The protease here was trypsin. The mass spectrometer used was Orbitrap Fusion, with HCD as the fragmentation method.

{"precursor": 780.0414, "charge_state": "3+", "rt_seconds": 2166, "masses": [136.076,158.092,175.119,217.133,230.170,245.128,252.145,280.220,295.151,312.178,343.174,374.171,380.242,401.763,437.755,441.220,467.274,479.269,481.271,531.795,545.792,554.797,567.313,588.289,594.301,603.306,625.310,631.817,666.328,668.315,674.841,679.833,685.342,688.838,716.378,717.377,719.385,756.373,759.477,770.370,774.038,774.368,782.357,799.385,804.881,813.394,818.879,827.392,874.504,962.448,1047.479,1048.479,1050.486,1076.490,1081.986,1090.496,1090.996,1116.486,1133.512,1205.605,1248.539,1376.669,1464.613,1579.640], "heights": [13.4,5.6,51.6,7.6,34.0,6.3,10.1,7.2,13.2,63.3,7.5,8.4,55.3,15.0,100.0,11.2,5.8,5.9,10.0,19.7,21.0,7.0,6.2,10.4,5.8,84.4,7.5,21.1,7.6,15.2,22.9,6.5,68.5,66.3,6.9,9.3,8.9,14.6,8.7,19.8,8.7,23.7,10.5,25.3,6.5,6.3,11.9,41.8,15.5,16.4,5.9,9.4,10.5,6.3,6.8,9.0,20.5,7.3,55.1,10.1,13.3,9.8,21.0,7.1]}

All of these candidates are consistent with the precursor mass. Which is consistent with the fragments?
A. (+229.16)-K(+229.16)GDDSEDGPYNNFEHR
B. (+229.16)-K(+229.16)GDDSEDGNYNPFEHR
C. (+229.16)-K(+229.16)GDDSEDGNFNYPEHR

(+229.16)-K(+229.16)GDDSEDGNYNPFEHR, listed as B. A count of matched b and y ions gives 18 for A, 26 for B and 20 for C.

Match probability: 99%
Fragment assignments:
* 136.08 = immonium Y
* 158.09 = y1-NH3
* 175.12 = y1
* 217.13 = int PF-CO
* 230.17 = tag ion
* 245.13 = int PF
* 295.15 = y2-NH3
* 312.18 = y2
* 343.17 = y5(2+)
* 374.17 = int PFE
* 380.24 = b3(2+)
* 437.76 = b4(2+)
* 441.22 = y3
* 481.27 = b5(2+)
* 545.79 = b6(2+)
* 588.29 = y4
* 594.30 = b7-H2O(2+)
* 603.31 = b7(2+)
* 631.82 = b8(2+)
* 668.32 = y5-NH3
* 679.83 = b9-H2O(2+)
* 685.34 = y5
* 688.84 = b9(2+)
* 759.48 = b3
* 770.37 = b10(2+)
* 774.04 = parent-H2O(3+)
* 774.37 = parent-NH3(3+)
* 782.36 = y6-NH3
* 799.39 = y6
* 818.88 = b11-NH3(2+)
* 827.39 = b11(2+)
* 874.50 = b4
* 962.45 = y7
* 1076.49 = y8
* 1116.49 = y9-NH3
* 1133.51 = y9
* 1205.61 = b7
* 1248.54 = y10
* 1376.67 = b9
* 1464.61 = y12
* 1579.64 = y13